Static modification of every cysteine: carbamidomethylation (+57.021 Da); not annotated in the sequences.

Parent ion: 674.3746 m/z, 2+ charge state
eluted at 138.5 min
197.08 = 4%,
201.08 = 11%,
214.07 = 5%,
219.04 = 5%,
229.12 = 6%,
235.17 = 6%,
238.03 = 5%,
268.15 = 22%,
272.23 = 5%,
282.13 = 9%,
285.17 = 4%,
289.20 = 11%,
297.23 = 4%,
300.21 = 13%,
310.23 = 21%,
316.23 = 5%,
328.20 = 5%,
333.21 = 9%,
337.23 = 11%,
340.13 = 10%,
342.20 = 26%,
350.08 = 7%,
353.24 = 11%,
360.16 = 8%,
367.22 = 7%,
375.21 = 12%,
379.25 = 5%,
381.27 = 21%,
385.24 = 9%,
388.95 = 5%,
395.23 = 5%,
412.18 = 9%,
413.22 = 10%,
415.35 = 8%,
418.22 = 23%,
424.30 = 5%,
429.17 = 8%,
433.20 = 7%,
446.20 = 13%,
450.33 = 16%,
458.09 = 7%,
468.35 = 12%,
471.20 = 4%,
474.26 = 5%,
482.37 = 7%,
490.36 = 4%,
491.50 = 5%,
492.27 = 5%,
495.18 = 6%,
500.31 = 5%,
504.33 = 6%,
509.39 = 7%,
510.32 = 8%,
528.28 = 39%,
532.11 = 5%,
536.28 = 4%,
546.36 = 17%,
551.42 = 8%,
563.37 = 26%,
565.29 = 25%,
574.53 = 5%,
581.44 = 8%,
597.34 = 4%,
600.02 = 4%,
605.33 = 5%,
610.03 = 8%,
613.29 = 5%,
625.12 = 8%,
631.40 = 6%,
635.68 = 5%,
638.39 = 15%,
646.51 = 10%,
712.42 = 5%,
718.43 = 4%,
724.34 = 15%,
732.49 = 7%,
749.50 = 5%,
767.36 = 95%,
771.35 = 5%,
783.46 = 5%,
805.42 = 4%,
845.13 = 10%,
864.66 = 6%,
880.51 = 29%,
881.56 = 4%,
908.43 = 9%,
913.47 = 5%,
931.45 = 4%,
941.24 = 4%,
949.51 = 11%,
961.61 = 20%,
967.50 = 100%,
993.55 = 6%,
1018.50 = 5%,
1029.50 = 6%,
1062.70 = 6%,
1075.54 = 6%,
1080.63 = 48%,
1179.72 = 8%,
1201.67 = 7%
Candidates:
  APVLSITTFEGGR (99%)
Molecular formula: C60H98N16O19
Theoretical neutral mass: 1346.7194 Da
Error: +11.3 ppm
Share of listed intensity explained: 44%
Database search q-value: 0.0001
Observed mass: 1346.735 Da
Annotated peaks: 289.20 [y3] | 418.22 [y4] | 565.29 [y5] | 767.36 [y7] | 880.51 [y8] | 967.50 [y9] | 1080.63 [y10] | 1179.72 [y11] | 268.15 [b3] | 381.27 [b4] | 468.35 [b5] | 581.44 [b6] | 783.46 [b8] | 272.23 [y3-NH3] | 375.21 [y7-H2O++] | 949.51 [y9-H2O] | 450.33 [b5-H2O] | 563.37 [b6-H2O] | 353.24 [a4] | 881.56 [y8 M+1]

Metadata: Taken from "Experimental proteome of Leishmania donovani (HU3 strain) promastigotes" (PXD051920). Origin (species): Leishmania donovani. Sample details: strain: HU3; material: promastigote cells; time: mid-logarithmic growth phase; medium: RPMI with 10% fetal bovine serum and hemin. Proteins were proteolysed with trypsin. Spectra from LTQ Orbitrap Velos. Fragment m/z values are accurate only to about 0.5.